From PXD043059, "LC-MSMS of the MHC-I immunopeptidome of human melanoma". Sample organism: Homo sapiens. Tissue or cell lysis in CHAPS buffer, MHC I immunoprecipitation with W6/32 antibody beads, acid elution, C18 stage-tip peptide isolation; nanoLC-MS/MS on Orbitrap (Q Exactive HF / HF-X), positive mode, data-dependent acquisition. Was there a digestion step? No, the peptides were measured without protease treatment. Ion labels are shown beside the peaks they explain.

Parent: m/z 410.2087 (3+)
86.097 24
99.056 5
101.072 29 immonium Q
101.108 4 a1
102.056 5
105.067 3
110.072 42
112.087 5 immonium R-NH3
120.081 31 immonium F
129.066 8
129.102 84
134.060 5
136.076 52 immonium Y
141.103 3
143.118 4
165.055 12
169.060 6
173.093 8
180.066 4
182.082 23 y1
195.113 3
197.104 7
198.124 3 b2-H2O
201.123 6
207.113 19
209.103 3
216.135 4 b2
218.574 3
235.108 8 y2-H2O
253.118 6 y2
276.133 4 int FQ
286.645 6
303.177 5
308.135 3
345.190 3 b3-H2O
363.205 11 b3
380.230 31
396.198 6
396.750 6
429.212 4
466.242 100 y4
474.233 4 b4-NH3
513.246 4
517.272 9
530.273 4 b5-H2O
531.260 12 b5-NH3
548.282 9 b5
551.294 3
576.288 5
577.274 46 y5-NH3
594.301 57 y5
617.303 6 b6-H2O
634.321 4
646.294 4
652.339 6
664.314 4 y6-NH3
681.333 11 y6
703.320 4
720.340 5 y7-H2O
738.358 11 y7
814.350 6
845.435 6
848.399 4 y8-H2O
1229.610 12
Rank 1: KSFQGSQGRAY
Posterior probability: 99%
Chemical formula: C53H81N17O17
Calculated mass: 1227.5996 Da
Precursor mass error: +3.8 ppm
Bonds covered: 8 of 10
Precursor neutral mass: 1227.604 Da
Order taken from the database: K1-S2, G8-R9